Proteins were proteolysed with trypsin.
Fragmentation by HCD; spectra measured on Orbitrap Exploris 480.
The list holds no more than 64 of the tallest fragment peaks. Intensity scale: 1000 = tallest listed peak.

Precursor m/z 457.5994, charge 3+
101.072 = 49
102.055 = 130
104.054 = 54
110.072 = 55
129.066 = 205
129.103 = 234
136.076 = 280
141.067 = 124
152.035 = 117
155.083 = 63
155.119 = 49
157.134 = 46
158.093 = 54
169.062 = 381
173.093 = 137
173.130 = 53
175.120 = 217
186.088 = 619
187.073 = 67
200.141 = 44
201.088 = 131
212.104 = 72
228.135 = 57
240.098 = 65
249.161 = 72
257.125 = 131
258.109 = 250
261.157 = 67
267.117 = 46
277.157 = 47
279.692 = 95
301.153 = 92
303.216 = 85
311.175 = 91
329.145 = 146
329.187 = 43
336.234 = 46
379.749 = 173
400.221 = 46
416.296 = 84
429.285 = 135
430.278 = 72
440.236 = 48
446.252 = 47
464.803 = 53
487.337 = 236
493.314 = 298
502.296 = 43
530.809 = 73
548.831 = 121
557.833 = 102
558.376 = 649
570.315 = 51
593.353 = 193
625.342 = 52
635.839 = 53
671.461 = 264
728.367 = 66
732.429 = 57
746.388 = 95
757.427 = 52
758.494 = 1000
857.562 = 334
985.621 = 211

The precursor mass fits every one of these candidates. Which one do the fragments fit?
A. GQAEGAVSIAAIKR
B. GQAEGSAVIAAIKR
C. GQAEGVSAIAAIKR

Answer: A (GQAEGAVSIAAIKR).

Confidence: almost certain, 99%
Interpreted peaks: 101.07 = immonium Q | 102.06 = immonium E | 129.07 = int GA | 158.09 = a2 | 169.06 = b2-NH3 | 173.09 = int AE-CO | 175.12 = y1 | 186.09 = b2 | 187.07 = int EG | 200.14 = y3-NH3++ | 201.09 = int AE | 228.14 = int GAV | 240.10 = b3-NH3 | 257.13 = b3 | 258.11 = int AEG | 279.69 = y5++ | 303.22 = y2 | 329.15 = int QAE | 336.23 = y6++ | 379.75 = y7++ | 416.30 = y3 | 429.29 = y8++ | 464.80 = y9++ | 487.34 = y4 | 493.31 = y10++ | 548.83 = y11-H2O++ | 557.83 = y11++ | 558.38 = y5 | 593.35 = y12++ | 671.46 = y6 | 758.49 = y7 | 857.56 = y8 | 985.62 = y10